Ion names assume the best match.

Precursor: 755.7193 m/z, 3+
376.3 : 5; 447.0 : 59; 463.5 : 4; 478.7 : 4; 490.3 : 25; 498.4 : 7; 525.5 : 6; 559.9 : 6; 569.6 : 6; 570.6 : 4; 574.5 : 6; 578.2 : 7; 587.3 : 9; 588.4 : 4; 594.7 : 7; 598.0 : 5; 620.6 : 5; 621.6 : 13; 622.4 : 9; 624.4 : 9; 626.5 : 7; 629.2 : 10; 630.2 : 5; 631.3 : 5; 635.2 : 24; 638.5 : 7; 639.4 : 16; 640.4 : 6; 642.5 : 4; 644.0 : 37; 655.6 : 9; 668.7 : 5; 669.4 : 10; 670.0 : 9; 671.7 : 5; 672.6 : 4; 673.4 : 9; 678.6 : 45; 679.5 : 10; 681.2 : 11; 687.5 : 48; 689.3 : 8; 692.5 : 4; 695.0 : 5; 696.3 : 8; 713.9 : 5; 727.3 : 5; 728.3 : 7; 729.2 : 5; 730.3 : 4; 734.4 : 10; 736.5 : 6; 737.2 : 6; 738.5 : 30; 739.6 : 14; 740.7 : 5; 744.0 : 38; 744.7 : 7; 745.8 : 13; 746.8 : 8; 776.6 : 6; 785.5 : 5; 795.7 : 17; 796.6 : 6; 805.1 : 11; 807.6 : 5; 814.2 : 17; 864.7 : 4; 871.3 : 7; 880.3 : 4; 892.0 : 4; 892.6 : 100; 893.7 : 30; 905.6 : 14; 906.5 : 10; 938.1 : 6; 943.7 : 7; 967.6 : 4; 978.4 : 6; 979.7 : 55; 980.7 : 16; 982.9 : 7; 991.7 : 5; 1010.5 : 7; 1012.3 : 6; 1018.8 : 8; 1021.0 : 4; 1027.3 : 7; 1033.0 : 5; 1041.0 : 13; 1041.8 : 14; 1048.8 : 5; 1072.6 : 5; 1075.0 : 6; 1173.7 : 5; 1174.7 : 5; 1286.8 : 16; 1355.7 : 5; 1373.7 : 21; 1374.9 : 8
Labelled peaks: 525.5: y4, 639.4: y5, 738.5: y6, 795.7: y7, 892.6: y8, 447.0: y8++, 979.7: y9, 490.3: y9++, 785.5: b6, 1072.6: b9, 1173.7: b10, 587.3: b10++, 1286.8: b11, 644.0: b11++, 1373.7: b12, 687.5: b12++, 814.2: b15++, 991.7: b18++, 1041.0: b19++, 621.6: y5-H2O, 638.5: b5-H2O, 635.2: b11-H2O++, 678.6: b12-H2O++, 805.1: b15-H2O++, 640.4: y5 isotope, 739.6: y6 isotope, 796.6: y7 isotope, 893.7: y8 isotope, 980.7: y9 isotope, 1374.9: b12 isotope
Match: VFNR(+10)EEGDDTLSPGVNQLVR(+10)
How sure: very strong
Also possible: none in contention
Mods: a heavy SILAC label on R4 and a heavy SILAC label on R20; Matched intensity: 58%; Bonds covered: 11 of 19; Precursor neutral mass: 2264.136 Da; Order not fixed by the main ion series: V1-E6, G7-D9, Q17-L18

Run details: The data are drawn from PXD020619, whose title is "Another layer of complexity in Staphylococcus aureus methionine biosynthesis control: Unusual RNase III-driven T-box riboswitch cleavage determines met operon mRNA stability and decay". Organism: Staphylococcus aureus subsp. aureus str. Newman. Proteins were subjected to digestion with trypsin. The data were collected using CID fragmentation. MS2 resolution: low (0.5 m/z tolerance).